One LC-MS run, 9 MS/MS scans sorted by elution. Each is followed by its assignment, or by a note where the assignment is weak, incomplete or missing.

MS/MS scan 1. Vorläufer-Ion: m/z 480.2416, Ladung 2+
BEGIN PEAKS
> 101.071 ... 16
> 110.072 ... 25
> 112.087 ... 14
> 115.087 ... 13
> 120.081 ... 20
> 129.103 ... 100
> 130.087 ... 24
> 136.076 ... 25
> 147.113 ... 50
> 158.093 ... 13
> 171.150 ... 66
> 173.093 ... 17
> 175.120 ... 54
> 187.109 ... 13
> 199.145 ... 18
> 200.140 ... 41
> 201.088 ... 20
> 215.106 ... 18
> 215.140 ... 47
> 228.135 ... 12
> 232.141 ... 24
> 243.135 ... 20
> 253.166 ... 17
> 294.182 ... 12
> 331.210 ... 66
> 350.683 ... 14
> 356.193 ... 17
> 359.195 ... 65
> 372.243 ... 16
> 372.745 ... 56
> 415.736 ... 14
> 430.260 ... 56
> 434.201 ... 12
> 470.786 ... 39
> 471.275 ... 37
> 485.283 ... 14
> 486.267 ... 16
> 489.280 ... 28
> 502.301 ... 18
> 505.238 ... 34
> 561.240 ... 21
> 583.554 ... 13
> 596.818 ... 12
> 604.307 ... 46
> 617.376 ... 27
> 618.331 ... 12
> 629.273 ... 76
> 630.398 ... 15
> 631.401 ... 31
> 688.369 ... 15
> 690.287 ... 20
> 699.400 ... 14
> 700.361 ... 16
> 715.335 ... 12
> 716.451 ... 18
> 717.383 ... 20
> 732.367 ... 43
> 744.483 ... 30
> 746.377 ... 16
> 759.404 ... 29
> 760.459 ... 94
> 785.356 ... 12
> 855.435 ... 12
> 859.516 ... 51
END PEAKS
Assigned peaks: 112.09 [immonium R-NH3], 158.09 [y1-NH3], 173.09 [a2], 175.12 [y1], 201.09 [b2], 688.37 [y6], 759.40 [y7]
First choice: AEAAIEEAR
Conf.: 85%
PTMs: none | Calculated monoisotopic mass: 958.4720 Da | Share of listed intensity explained: 9% | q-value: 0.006 | Protein match: Glutamyl-tRNA(Gln) amidotransferase subunit A (gatA, Q72DX1) | Organism: Nitratidesulfovibrio vulgaris

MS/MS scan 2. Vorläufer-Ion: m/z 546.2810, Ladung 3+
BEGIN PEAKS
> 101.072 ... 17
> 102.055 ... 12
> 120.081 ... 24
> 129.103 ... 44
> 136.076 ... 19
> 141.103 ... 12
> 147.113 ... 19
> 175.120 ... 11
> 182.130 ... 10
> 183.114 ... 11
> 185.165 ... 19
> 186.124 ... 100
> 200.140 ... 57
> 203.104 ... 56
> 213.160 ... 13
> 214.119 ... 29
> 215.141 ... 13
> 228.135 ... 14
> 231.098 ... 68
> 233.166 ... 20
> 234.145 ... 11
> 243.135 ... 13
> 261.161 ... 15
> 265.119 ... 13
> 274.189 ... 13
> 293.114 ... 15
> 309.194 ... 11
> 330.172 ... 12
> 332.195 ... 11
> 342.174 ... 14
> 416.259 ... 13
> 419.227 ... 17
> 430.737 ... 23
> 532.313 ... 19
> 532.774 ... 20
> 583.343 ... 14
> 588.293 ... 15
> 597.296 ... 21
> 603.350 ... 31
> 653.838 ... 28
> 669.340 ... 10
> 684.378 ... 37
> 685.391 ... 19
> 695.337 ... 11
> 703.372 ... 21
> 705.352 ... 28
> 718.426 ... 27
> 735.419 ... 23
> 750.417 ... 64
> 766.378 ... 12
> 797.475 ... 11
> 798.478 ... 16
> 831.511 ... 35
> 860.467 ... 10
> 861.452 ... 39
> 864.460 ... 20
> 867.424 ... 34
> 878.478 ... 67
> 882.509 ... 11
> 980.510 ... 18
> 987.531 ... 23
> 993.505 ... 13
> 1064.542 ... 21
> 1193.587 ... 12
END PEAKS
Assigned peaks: 102.06 [immonium E], 120.08 [immonium F], 129.10 [y1-H2O], 147.11 [y1], 200.14 [a2], 228.14 [b2], 234.15 [y2], 695.34 [y6], 705.35 [y13^2], 766.38 [y7], 867.42 [y8], 980.51 [y9]
First choice: NIDADKITANEAFSK
Conf.: 98%
PTMs: none | Calculated monoisotopic mass: 1635.8104 Da | Share of listed intensity explained: 19% | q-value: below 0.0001 | Protein match: UPF0285 protein MMP0642 (MMP0642, Q6LZI6) | Organism: Methanococcus maripaludis
Likely also present: TEVLEAEEGFAKGQK/3 at m/z 545.95, with 231.10 [b2], 332.20 [y3], 735.42 [y7], 864.46 [y8], 993.51 [y9], 1064.54 [y10], 1193.59 [y11]

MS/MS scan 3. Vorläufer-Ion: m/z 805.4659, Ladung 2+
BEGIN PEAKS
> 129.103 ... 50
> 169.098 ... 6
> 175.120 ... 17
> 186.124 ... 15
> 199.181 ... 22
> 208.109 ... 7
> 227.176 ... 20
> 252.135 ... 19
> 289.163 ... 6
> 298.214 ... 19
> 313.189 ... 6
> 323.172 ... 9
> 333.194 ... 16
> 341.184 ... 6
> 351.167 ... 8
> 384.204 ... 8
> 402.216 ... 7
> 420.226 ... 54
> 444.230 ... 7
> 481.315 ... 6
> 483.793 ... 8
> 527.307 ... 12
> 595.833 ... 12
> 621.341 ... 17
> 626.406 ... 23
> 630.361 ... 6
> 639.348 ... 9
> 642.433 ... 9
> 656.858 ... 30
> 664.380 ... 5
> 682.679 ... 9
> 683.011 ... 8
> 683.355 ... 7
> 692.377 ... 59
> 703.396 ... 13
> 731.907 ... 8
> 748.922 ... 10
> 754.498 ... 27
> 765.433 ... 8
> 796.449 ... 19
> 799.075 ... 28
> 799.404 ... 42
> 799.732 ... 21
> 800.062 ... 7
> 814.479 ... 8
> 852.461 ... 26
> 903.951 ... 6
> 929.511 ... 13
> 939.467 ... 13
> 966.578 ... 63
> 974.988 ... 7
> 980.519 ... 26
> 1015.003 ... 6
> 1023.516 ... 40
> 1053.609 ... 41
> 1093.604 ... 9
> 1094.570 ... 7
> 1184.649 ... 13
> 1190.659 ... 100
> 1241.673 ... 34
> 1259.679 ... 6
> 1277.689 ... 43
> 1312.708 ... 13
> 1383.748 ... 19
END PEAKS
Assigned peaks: 175.12 [y1], 199.18 [a2], 227.18 [b2], 298.21 [b3], 313.19 [internal IAAG], 341.18 [internal PDK], 483.79 [y9^2], 527.31 [y10^2], 621.34 [y12^2], 626.41 [y6], 656.86 [y13^2], 692.38 [y14^2], 748.92 [y15^2], 754.50 [y7], 796.45 [precursor-H2O^2], 966.58 [y9], 1053.61 [y10], 1184.65 [y11], 1241.67 [y12], 1312.71 [y13], 1383.75 [y14]
First choice: LIAAGMSPDKPAALVR
Conf.: 99%
PTMs: none | Calculated monoisotopic mass: 1608.9021 Da | Share of listed intensity explained: 40% | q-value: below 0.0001 | Protein match: uroporphyrinogen-III C-methyltransferase (DVU_0734, Q72E45) | Organism: Nitratidesulfovibrio vulgaris
Likely also present: FGKSPIQSTYLVNR/2 at m/z 805.44, with 289.16 [y2], 333.19 [b3], 420.23 [b4], 630.36 [b6], 664.38 [y5], 765.43 [y6], 852.46 [y7], 980.52 [y8], 1093.60 [y9], 1190.66 [y10], 1277.69 [y11]

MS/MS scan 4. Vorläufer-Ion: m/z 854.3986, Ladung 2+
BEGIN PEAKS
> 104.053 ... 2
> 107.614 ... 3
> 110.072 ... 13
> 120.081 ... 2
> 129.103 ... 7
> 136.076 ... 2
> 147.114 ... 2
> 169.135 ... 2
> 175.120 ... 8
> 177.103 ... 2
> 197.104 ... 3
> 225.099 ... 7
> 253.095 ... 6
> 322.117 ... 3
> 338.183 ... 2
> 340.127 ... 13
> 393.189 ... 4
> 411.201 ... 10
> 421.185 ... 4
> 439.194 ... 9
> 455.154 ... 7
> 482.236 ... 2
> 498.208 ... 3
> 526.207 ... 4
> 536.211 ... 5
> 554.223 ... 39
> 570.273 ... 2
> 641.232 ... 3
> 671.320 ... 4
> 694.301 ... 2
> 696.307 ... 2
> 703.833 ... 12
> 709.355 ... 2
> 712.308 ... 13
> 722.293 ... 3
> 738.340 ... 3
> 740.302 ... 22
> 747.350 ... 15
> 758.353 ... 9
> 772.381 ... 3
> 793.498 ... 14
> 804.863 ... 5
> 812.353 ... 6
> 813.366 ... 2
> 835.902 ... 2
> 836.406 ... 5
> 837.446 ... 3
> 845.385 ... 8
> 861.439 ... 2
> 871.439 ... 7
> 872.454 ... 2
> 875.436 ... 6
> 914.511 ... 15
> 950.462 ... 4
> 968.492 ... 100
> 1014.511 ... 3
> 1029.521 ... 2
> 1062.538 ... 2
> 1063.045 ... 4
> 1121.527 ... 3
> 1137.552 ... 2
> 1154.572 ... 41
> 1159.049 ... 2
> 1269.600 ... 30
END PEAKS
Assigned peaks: 104.05 [immonium M], 110.07 [immonium H], 136.08 [immonium Y], 175.12 [y1], 197.10 [internal SH-CO], 225.10 [internal SH], 253.10 [internal HD], 322.12 [internal DSH-H2O], 338.18 [y2], 340.13 [internal DSH], 411.20 [a4], 421.19 [b4-H2O], 439.19 [b4], 455.15 [internal DSHD], 526.21 [internal SHDW], 536.21 [b5-H2O], 554.22 [b5], 570.27 [y4], 671.32 [y5], 703.83 [y11^2], 712.31 [a6], 722.29 [b6-H2O], 738.34 [y12-H2O^2], 740.30 [b6], 747.35 [y12^2], 758.35 [y6], 804.86 [y13^2], 845.39 [precursor-H2O^2], 871.44 [y7], 968.49 [y8], 1137.55 [y9-NH3], 1154.57 [y9], 1269.60 [y10]
First choice: VDSHDWPLSTTMYR
Conf.: 99%
PTMs: none | Calculated monoisotopic mass: 1706.7723 Da | Share of listed intensity explained: 78% | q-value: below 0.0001 | Protein match: Coenzyme F420-reducing hydrogenase delta subunit (fruD, Q6LXG8) | Organism: Methanococcus maripaludis

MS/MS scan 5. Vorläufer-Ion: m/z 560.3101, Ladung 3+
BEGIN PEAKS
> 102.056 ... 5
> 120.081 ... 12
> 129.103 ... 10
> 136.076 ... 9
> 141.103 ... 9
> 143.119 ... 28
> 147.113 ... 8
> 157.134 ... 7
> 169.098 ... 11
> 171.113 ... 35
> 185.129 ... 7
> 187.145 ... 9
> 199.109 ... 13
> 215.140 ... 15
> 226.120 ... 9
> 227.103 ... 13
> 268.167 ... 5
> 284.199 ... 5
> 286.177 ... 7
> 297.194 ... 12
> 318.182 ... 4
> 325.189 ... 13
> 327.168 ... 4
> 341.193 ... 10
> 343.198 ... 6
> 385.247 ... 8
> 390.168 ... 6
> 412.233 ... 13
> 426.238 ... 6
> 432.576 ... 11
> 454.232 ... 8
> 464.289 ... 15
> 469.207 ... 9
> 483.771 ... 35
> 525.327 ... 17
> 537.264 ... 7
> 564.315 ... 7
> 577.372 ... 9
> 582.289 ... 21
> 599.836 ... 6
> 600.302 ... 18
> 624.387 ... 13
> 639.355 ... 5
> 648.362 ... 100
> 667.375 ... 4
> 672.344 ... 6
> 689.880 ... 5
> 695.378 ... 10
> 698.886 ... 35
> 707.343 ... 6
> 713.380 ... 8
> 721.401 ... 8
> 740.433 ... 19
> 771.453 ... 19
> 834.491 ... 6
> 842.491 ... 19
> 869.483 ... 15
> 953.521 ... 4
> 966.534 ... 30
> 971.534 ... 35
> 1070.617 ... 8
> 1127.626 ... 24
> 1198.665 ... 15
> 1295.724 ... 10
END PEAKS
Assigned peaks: 102.06 [a1], 120.08 [immonium F], 129.10 [y1-H2O], 136.08 [immonium Y], 147.11 [y1], 318.18 [internal LGF], 390.17 [internal PEY], 426.24 [y7-H2O^2], 464.29 [y4], 469.21 [b4-H2O], 483.77 [y8^2], 577.37 [y5], 582.29 [b5-H2O], 600.30 [b5], 695.38 [b6-H2O], 707.34 [internal PEYLGF], 713.38 [b6], 740.43 [y6], 869.48 [y7], 966.53 [y8]
First choice: ENKDLLPEYLGFLK
Conf.: 99%
PTMs: none | Calculated monoisotopic mass: 1677.8978 Da | Share of listed intensity explained: 29% | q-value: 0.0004 | Protein match: Chaperone protein HtpG (htpG, Q728G0) | Organism: Nitratidesulfovibrio vulgaris
Likely also present: VAITPAGVEAFVLAGHK/3 at m/z 560.66, with 171.11 [b2], 284.20 [b3], 341.19 [y3], 385.25 [b4], 412.23 [y4], 624.39 [y6], 771.45 [y7], 842.49 [y8], 971.53 [y9], 1127.63 [y11], 1198.67 [y12], 1295.72 [y13]

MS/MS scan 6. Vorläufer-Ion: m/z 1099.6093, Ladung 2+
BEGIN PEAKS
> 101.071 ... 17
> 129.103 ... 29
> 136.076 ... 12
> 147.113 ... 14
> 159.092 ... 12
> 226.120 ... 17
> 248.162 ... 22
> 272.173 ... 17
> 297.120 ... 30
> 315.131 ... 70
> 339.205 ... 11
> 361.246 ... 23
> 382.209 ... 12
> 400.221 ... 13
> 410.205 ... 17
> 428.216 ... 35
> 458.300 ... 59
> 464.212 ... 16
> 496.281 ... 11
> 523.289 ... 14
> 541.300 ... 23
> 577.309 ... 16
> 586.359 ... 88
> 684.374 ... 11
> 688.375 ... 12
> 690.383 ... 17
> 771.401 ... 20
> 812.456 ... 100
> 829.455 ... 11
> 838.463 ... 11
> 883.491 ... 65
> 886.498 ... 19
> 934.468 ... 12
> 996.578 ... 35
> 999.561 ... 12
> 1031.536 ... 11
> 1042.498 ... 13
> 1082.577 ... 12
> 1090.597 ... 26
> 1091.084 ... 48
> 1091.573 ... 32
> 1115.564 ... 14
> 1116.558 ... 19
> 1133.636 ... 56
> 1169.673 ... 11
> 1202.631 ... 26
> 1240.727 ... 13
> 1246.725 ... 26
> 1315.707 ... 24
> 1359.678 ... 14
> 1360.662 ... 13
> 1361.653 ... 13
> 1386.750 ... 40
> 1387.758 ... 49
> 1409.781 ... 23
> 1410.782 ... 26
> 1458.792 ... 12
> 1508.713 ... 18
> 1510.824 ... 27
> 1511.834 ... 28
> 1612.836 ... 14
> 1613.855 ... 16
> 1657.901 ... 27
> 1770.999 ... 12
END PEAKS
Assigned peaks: 101.07 [immonium Q], 129.10 [y1-H2O], 136.08 [immonium Y], 147.11 [y1], 226.12 [internal PQ], 248.16 [y2], 297.12 [b3-H2O], 315.13 [b3], 339.21 [internal PQL], 361.25 [y3], 400.22 [a4], 410.21 [b4-H2O], 428.22 [b4], 523.29 [b5-H2O], 541.30 [b5], 586.36 [y5], 688.38 [b6], 771.40 [b7-H2O], 812.46 [y7], 829.46 [y14^2], 883.49 [y8], 934.47 [b8-H2O], 996.58 [y9], 1090.60 [precursor-H2O^2], 1091.08 [precursor-NH3^2], 1133.64 [y10], 1202.63 [b10], 1246.73 [y11], 1315.71 [b11], 1386.75 [b12], 1387.76 [b12 M+1], 1409.78 [y12], 1410.78 [y12 M+1], 1510.82 [y13], 1511.83 [y13 M+1], 1612.84 [b14], 1657.90 [y14], 1771.00 [y15]
First choice: EGQILFTYLHLAPEPQLTK
Conf.: 99%
PTMs: none | Calculated monoisotopic mass: 2197.1783 Da | Share of listed intensity explained: 73% | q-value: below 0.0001 | Protein match: Alanine dehydrogenase (ald, Q6LX40) | Organism: Methanococcus maripaludis

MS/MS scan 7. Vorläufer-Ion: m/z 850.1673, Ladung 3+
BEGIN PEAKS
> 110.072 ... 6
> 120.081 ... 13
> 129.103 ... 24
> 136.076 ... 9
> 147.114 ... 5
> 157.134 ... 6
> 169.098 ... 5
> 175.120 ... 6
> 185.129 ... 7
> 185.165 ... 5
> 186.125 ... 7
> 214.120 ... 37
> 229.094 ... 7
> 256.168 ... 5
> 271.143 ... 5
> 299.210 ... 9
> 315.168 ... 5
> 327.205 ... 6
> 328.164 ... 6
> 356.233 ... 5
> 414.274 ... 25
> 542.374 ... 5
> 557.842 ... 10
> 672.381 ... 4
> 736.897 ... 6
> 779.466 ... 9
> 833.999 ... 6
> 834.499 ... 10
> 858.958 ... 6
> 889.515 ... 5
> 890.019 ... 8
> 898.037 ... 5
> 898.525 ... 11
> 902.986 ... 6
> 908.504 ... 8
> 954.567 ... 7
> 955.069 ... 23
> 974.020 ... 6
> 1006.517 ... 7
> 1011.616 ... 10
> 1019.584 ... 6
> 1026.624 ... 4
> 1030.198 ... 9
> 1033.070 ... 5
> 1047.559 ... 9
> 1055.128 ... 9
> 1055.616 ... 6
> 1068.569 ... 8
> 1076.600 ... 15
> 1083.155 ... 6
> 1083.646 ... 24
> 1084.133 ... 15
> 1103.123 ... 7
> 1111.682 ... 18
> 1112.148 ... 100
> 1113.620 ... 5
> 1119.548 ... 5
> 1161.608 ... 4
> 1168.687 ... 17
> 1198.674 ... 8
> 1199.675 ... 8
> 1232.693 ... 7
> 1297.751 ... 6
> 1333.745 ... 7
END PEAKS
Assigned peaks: 129.10 [y1-H2O], 147.11 [y1], 186.13 [a3], 214.12 [b3], 299.21 [y3-H2O], 327.21 [b4], 414.27 [y4], 542.37 [y5], 834.00 [y16^2], 834.50 [y16^2 M+1], 889.52 [y17-NH3^2], 890.02 [y17-NH3^2 M+1], 898.04 [y17^2], 954.57 [y18^2], 1026.62 [y9], 1083.16 [y21^2], 1103.12 [y22-NH3^2], 1198.67 [y11], 1199.68 [y11 M+1], 1297.75 [y12]
First choice: GGVIGGSIIQGALKVGDELEIKPGIK
Conf.: 90%
PTMs: none | Calculated monoisotopic mass: 2547.4636 Da | Share of listed intensity explained: 30% | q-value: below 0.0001 | Protein match: Translation initiation factor 2 subunit gamma (eif2g, Q6LXY6) | Organism: Methanococcus maripaludis

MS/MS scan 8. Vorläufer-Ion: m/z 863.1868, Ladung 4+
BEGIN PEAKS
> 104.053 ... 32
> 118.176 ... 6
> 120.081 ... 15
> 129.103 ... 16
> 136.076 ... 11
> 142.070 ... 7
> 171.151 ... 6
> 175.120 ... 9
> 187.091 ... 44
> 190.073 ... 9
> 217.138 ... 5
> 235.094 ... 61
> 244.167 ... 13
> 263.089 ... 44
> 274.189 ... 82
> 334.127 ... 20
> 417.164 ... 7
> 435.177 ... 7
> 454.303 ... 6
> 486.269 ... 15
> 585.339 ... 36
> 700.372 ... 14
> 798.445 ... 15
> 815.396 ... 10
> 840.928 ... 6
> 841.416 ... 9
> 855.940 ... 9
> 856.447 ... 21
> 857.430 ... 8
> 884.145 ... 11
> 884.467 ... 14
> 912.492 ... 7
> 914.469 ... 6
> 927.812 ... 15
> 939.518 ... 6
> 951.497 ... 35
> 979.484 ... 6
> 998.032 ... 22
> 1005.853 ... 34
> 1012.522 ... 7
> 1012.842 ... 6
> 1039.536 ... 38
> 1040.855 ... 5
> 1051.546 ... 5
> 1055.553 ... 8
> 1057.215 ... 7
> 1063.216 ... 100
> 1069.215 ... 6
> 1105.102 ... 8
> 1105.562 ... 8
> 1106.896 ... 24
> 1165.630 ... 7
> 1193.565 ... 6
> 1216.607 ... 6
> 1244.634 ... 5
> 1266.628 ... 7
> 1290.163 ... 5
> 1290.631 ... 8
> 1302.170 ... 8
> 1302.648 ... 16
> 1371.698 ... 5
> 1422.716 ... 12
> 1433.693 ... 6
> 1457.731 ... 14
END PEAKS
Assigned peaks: 104.05 [immonium M], 136.08 [immonium Y], 175.12 [y1], 235.09 [a2], 263.09 [b2], 274.19 [y2], 334.13 [b3], 417.16 [b4-H2O], 435.18 [b4], 486.27 [y4], 585.34 [y5], 700.37 [y6], 798.45 [y14^2], 815.40 [y7], 884.15 [y24^3], 912.49 [y16^2], 914.47 [y8], 927.81 [y25^3], 951.50 [y26^3], 998.03 [y18^2], 1005.85 [y27^3], 1039.54 [y28^3], 1055.55 [y19^2], 1063.22 [y29^3], 1106.90 [y30^3]
First choice: MMATYAMGRLDVDGNLDVLREALVDDVPDVR
Conf.: 99%
PTMs: none | Calculated monoisotopic mass: 3448.6789 Da | Share of listed intensity explained: 64% | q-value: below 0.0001 | Protein match: PBS lyase HEAT domain protein repeat-containing protein (DVU_2077, Q72AC0) | Organism: Nitratidesulfovibrio vulgaris

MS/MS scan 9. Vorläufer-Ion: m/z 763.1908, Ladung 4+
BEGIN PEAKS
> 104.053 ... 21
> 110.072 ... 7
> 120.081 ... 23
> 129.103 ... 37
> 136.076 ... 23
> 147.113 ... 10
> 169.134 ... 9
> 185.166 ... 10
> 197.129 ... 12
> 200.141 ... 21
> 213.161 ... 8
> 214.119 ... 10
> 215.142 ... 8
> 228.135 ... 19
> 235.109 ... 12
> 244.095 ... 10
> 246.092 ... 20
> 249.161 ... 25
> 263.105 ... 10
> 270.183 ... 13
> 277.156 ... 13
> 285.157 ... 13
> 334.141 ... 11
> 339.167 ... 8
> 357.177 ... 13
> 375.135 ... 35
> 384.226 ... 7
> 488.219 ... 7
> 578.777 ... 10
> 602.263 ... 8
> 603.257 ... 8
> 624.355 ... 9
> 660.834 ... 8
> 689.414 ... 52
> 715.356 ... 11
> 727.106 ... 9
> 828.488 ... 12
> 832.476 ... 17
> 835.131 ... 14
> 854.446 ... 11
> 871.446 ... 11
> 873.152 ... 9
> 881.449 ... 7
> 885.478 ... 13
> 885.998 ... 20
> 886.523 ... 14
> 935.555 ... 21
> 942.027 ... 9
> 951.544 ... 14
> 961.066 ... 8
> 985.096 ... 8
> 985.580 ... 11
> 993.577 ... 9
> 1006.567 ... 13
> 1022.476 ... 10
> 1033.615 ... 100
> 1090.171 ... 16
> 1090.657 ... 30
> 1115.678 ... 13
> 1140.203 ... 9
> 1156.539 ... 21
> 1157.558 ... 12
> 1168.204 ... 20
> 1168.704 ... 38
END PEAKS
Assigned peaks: 104.05 [immonium M], 129.10 [y1-H2O], 147.11 [y1], 169.13 [internal PV-CO], 185.17 [internal VL-CO], 197.13 [internal PV], 200.14 [internal LN-CO], 213.16 [internal VL], 215.14 [internal IT], 228.14 [internal LN], 244.10 [internal NE], 246.09 [b2], 270.18 [internal IGV], 285.16 [internal NIG], 339.17 [internal NEL-H2O], 357.18 [internal NEL], 375.14 [b3], 384.23 [internal NIGV], 488.22 [b4], 602.26 [b5], 689.41 [y19^3], 715.36 [b6], 727.11 [y20^3], 832.48 [y7], 871.45 [b8], 935.56 [y17^2], 985.10 [y18^2], 1033.62 [y19^2], 1090.17 [y20^2], 1115.68 [y10], 1168.20 [y22^2], 1168.70 [y22^2 M+1]
First choice: MNELNIGVLPVVDGEKLIGLITEKDIVK
Conf.: 50%
Competing matches: MNELNIGVIPVVDGEKLIGLLTEKDIVK [50%]
I/L variants: identical fragment masses.

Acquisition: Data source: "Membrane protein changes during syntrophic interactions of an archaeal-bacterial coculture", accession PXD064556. Organisms in this study: Nitratidesulfovibrio vulgaris str. Hildenborough and Methanococcus maripaludis S2. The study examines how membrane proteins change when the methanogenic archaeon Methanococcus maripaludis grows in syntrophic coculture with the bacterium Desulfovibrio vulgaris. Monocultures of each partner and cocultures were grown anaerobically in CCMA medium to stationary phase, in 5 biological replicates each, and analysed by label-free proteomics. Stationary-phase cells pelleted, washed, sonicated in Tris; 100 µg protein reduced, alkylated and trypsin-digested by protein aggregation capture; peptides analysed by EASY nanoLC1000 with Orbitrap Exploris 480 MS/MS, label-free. Conditions of this sample: material: whole cells; medium: CCMA medium, anaerobic, 37 °C; time: stationary phase. Protease used: trypsin. Spectra from Orbitrap Exploris 480, fragmentation method HCD.